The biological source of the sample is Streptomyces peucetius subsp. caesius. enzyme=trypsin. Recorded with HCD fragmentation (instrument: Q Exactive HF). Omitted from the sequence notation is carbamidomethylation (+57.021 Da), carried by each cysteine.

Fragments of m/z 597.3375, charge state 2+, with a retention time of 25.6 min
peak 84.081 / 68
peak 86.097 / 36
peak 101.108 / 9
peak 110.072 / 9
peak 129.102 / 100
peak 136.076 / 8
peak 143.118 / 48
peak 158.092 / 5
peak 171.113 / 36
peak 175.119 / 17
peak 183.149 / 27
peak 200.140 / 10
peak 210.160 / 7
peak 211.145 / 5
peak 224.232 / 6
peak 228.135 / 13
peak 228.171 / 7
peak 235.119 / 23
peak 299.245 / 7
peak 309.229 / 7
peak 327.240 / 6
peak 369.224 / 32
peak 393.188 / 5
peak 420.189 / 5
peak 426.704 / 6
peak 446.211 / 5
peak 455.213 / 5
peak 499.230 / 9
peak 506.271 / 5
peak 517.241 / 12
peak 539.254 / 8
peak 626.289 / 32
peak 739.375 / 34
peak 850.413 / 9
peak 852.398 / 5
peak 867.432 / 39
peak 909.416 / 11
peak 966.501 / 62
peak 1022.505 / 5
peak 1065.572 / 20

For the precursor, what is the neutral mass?
First m/z − 1.00728, then × 2: 1192.660 Da.

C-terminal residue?
Arginine, R.

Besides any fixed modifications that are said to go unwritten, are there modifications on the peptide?
None.

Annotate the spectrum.
175.119,y1 +R
539.254,y5
626.289,y6 +S
739.375,y7 +L
867.432,y8 +Q
966.501,y9 +V
1065.572,y10 +V
228.171,b2 +KV
327.240,b3 +V
158.092,y1-NH3
850.413,y8-NH3
210.160,b2-H2O
211.145,b2-NH3
309.229,b3-H2O
101.108,a1
299.245,a3
200.140,VQ-CO internal
228.135,VQ internal
84.081,immonium K-NH3
86.097,immonium L/I
136.076,immonium Y

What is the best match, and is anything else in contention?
{"KVVQLSSYGGR": 0.99}